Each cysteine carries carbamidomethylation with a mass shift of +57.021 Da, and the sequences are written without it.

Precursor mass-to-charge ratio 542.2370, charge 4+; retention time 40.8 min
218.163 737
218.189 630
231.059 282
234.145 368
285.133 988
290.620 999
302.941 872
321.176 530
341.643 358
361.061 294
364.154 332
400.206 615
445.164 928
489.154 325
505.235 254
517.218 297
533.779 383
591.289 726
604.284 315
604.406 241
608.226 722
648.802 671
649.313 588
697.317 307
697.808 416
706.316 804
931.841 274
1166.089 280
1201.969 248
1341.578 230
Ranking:
1) FHCYFDDDCETKKVSSK, probability 99%
Mods: only the fixed ones; Share of listed intensity explained: 47%; Bond coverage: 9 of 16; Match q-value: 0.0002; Neutral mass: 2164.919 Da; Order not fixed by the main ion series: F1-H2, C9-V14, S16-K17
Ion assignments: 285.133 = b2; 445.164 = b3; 706.316 = y12++; 591.289 = y10++; 608.226 = b4; 648.802 = y11++; 321.176 = y3; 697.808 = y12-NH3++; 533.779 = y9++; 234.145 = y2; 697.317 = y12-H2O++; 231.059 = int. DD

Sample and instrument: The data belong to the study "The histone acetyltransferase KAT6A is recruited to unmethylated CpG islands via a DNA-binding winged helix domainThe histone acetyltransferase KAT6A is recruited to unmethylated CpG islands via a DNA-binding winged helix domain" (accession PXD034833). The sample was prepared from Homo sapiens. Experimental condition: strain: HEK293; material: cells; extract: FLAG immunoprecipitation. Protease used: trypsin. Which instrument and fragmentation? Q Exactive HF and HCD.